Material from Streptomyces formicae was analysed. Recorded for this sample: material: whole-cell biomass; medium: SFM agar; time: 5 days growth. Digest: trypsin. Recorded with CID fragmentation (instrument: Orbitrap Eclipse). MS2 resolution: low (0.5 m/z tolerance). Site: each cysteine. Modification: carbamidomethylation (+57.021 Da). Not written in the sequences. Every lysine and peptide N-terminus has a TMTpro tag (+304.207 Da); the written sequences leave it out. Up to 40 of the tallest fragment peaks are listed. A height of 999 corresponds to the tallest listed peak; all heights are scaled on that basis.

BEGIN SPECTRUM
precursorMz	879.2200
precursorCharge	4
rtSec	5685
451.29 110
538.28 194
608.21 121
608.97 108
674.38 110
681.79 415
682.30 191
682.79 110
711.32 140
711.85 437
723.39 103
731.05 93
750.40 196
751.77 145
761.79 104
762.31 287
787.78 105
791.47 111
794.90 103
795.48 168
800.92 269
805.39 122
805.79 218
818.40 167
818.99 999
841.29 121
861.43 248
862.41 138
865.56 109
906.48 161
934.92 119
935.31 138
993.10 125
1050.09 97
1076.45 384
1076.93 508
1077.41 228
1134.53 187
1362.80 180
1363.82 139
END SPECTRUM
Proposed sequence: AAVVNFPVLFPGEGPDGGGNPGGPTNPGVSK
Confidence: 90%
Molecular formula: C146[13C]14H247N37[15N]4O47 | Calculated mass: 3512.8549 Da | Precursor mass error: -1.1 ppm | Share of listed intensity explained: 28% | Bonds covered: 6 of 30 | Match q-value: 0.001
Matched peaks: y1 at 451.29, y2 at 538.28, b10++ at 681.79, y5 at 791.47, y15++ at 800.92, b6 or y17++ at 906.48, y18++ at 935.31, y21++ at 1076.93, b10 at 1362.80, b10 13C at 1363.82